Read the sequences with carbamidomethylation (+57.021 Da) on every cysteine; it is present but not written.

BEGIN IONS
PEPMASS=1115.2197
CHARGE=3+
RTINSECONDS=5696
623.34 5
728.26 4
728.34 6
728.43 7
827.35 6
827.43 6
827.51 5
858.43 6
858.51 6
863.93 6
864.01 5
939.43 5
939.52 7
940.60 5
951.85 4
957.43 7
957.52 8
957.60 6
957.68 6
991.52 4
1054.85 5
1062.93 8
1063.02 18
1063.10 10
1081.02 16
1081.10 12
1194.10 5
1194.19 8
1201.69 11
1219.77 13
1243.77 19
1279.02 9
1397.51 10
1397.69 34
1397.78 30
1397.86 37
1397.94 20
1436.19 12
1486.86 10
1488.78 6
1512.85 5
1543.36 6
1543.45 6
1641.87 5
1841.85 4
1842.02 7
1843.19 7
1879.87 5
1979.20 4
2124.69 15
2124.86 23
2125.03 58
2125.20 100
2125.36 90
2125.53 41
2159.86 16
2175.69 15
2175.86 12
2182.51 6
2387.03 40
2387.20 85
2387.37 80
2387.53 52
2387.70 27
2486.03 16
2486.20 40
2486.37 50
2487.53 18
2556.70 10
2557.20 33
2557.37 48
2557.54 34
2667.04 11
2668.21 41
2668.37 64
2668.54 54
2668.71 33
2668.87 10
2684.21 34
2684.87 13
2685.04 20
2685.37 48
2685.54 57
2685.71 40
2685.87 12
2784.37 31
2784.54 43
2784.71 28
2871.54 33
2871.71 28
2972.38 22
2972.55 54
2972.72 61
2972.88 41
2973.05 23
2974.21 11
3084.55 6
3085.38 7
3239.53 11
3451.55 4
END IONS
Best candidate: NGSITSVQAVYVPADDLTDPAPATTFTHLDAR
Estimated confidence: fairly confident, 90%
Modified residues: none | Elemental formula: C146H227N39O51 | Calculated mass: 3342.6368 Da | Matched intensity: 30% | Backbone bonds with an ion: 13 of 31 | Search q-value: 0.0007 | Order not shown by the fragments: N1-S3, Y11-V12, P13-D15, L17-T18, P20-R32
Peak annotations: b9 = 858.51, y16++ = 863.93, b10-H2O = 939.52, b10 = 957.52, y20++ = 1063.02, y22++ = 1194.19, b12-H2O = 1201.69, b12 = 1219.77, y24++ = 1279.02, y13 = 1397.86, b28++ or y27++ = 1436.19, y28++ = 1486.86, y14 = 1512.85, y29++ = 1543.45, y17 = 1842.02, y17 isotope = 1843.19, y20 = 2125.20, y22 = 2387.20, y23 = 2486.37, y23 isotope = 2487.53, y24 = 2557.37, y25 = 2685.54, y26 = 2784.54, y27 = 2871.54, y28 = 2972.72

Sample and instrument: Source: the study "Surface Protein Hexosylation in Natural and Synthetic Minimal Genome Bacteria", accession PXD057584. The study's record names Mycoplasmoides genitalium G37 and Mycoplasma mycoides subsp. capri str. GM12. Recorded for this sample: strain: JCVI-Syn3A; material: membrane-enriched cell fraction; genotype: synthetic minimal genome; medium: SP4 medium with 3 mg/mL maltose; time: stationary phase; extract: trypsin/Lys-C digest, C18 cleanup. The enzyme used for digestion was trypsin. The spectra were recorded on LTQ Orbitrap Velos Pro. Expect fragment mass errors of up to 0.5 m/z.